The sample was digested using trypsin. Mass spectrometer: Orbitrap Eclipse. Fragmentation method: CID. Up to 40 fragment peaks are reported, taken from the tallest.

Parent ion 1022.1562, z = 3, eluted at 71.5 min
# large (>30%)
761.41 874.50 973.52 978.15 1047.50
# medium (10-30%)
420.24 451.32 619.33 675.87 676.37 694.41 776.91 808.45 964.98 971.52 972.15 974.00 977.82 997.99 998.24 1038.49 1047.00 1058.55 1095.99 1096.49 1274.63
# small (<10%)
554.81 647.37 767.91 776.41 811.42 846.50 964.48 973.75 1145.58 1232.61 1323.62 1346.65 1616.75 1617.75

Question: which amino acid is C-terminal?
Lysine (K)

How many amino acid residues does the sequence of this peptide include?
The peptide is 21 residues long.

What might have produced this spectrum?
{"[+304.2071]-DNINIPHEISNS[+79.9663]NSSSYNNEK[+304.2071]": 0.90, "[+304.2071]-DNINIPHEIS[+79.9663]NSNSSSYNNEK[+304.2071]": 0.05}

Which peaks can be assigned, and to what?
- b1, 420.24
- y1, 451.32
- b7^2, 554.81
- b8^2, 619.33
- b3, 647.37
- b9^2, 675.87
- b9^2 isotope, 676.37
- y3, 694.41
- b4, 761.41
- b11^2, 776.41
- b11^2 isotope, 776.91
- y4, 808.45
- a5, 846.50
- b5, 874.50
- y5, 971.52
- y16-H3PO4^2, 1047.00
- y6, 1058.55
- y16^2, 1095.99
- y16^2 isotope, 1096.49
- y7, 1145.58
- y8, 1232.61
- y9, 1346.65
- y12-H3PO4, 1616.75
- y12-H3PO4 isotope, 1617.75

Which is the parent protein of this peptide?
Protein phosphatase PPM4, putative (PF3D7_1249300, Q8I4U1), residues 29 to 49.